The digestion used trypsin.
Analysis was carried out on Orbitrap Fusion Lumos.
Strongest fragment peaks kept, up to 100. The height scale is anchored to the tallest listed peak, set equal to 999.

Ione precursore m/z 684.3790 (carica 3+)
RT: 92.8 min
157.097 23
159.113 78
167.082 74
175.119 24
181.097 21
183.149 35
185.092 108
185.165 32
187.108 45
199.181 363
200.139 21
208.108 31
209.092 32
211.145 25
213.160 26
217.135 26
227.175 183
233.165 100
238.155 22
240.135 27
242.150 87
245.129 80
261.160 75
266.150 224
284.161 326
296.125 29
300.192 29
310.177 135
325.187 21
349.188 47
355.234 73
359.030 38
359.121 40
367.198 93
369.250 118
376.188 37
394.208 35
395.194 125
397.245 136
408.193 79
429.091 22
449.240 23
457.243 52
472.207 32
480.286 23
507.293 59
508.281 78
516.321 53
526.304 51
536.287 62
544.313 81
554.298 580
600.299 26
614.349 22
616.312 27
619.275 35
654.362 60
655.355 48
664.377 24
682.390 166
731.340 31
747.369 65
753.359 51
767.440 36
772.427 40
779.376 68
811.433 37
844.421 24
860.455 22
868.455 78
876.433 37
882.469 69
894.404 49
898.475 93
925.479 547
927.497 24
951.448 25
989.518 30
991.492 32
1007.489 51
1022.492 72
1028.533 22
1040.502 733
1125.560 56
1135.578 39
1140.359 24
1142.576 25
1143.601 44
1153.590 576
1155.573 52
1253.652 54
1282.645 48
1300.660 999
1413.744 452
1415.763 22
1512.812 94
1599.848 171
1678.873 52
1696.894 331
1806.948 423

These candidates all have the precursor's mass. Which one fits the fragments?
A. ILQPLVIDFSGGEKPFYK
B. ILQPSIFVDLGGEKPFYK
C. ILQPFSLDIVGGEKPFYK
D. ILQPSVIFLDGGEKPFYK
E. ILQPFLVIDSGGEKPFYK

D (ILQPSVIFLDGGEKPFYK).

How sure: firm, 99%
Assignments:
m/z 310.177: y2 +YK
m/z 457.243: y3 +F
m/z 554.298: y4 +P
m/z 682.390: y5 +K
m/z 811.433: y6 +E
m/z 868.455: y7 +G
m/z 925.479: y8 +G
m/z 1040.502: y9 +D
m/z 1153.590: y10 +L
m/z 1300.660: y11 +F
m/z 1413.744: y12 +I
m/z 1512.812: y13 +V
m/z 1599.848: y14 +S
m/z 1696.894: y15 +P
m/z 227.175: b2 +IL
m/z 355.234: b3 +Q
m/z 536.287: y4-H2O
m/z 1022.492: y9-H2O
m/z 1135.578: y10-H2O
m/z 1282.645: y11-H2O
m/z 1678.873: y15-H2O
m/z 1806.948: y16-H2O
m/z 199.181: a2
m/z 157.097: PS-CO internal
m/z 159.113: SV-CO internal
m/z 167.082: PS-H2O internal
m/z 185.092: PS internal
m/z 185.165: VI-CO internal
m/z 187.108: SV internal
m/z 213.160: VI internal
m/z 217.135: PF-CO internal
m/z 233.165: IF-CO internal
m/z 242.150: LQ internal
m/z 245.129: PF internal
m/z 261.160: IF internal
m/z 266.150: PSV-H2O internal
m/z 284.161: PSV internal
m/z 300.192: SVI internal
m/z 359.121: DGGE internal
m/z 376.188: FLD internal
m/z 397.245: PSVI internal
m/z 408.193: PFY internal
m/z 544.313: PSVIF internal